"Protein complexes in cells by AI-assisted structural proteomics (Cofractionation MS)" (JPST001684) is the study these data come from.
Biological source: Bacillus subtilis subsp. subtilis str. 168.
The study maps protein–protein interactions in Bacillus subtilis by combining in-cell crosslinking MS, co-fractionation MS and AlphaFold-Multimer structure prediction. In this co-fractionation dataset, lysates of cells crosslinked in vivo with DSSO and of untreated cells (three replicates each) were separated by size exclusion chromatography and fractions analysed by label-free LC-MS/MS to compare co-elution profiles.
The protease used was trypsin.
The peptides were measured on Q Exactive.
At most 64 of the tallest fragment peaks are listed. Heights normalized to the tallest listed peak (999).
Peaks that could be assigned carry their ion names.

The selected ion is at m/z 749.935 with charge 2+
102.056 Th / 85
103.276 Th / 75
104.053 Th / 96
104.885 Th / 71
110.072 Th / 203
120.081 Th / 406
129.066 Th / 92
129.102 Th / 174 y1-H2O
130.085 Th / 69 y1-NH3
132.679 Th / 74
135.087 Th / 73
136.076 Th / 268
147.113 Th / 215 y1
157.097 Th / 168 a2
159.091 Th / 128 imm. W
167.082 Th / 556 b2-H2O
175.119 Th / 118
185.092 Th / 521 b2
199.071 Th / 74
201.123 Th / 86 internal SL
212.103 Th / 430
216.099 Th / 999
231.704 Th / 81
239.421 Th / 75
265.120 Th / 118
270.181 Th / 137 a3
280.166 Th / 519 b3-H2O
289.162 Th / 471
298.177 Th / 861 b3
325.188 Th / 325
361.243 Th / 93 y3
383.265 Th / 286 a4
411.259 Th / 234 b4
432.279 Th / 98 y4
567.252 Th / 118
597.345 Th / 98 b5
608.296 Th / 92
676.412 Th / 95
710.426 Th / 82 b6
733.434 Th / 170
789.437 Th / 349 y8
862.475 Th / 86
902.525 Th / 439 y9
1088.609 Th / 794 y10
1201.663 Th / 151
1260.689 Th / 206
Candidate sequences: {"PSLLWINSGVATLK": "near certain, 99%"}
Mods: none | Chemical formula: C70H115N17O19 | Intensity explained: 54% | Peptide ends: one end was not made by the enzyme | Residues the ladder does not order: P1-S2, N7-V10, T12-L13